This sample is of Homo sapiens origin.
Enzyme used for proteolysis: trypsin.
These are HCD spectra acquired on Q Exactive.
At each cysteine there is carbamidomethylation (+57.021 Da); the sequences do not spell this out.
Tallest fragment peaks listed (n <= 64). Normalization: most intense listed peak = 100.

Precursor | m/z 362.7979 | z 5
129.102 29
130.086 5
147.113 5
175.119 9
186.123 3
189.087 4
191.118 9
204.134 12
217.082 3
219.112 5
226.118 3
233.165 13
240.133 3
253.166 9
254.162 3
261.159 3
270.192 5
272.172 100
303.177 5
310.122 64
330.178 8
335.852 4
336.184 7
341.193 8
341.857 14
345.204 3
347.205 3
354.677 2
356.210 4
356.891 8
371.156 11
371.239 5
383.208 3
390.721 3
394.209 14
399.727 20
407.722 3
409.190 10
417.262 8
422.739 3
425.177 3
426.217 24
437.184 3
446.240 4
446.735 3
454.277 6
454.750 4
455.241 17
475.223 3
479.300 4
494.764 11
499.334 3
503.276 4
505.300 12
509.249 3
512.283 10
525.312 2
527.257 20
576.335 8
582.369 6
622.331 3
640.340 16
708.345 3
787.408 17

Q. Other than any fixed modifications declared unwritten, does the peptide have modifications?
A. None.

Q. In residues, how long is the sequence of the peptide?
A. Peptide length = 16 residues.

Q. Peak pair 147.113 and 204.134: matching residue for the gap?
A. Subtraction gives 57.021, which matches the residue mass of glycine (G) (57.021).

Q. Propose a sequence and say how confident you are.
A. FLRPGTDPQSEKLHGK (prob. 99%)

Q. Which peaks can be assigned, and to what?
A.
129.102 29 y1-H2O
130.086 5 y1-NH3
147.113 5 y1
175.119 9 unknown
186.123 3 y2-H2O
189.087 4 unknown
191.118 9 unknown
204.134 12 y2
217.082 3 unknown
219.112 5 unknown
226.118 3 unknown
233.165 13 a2
240.133 3 unknown
253.166 9 unknown
254.162 3 unknown
261.159 3 b2
270.192 5 unknown
272.172 100 unknown
303.177 5 unknown
310.122 64 unknown
330.178 8 unknown
335.852 4 unknown
336.184 7 unknown
341.193 8 y3
341.857 14 y9^3+
345.204 3 unknown
347.205 3 y6-H2O^2+
354.677 2 unknown
356.210 4 y6^2+
356.891 8 unknown
371.156 11 int(PGTD)
371.239 5 unknown
383.208 3 unknown
390.721 3 y7-H2O^2+
394.209 14 b7^2+
399.727 20 y7^2+
407.722 3 unknown
409.190 10 unknown
417.262 8 b3
422.739 3 unknown
425.177 3 unknown
426.217 24 unknown
437.184 3 unknown
446.240 4 unknown
446.735 3 unknown
454.277 6 y4
454.750 4 y8-H2O^2+
455.241 17 y8-NH3^2+
475.223 3 unknown
479.300 4 unknown
494.764 11 unknown
499.334 3 unknown
503.276 4 y9-H2O^2+
505.300 12 unknown
509.249 3 unknown
512.283 10 y9^2+
525.312 2 unknown
527.257 20 unknown
576.335 8 unknown
582.369 6 y5
622.331 3 unknown
640.340 16 unknown
708.345 3 unknown
787.408 17 b7

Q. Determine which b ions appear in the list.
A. b2, b3 and b7.

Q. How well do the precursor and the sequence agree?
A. Theoretical m/z 362.7979; mass error -0.1 ppm.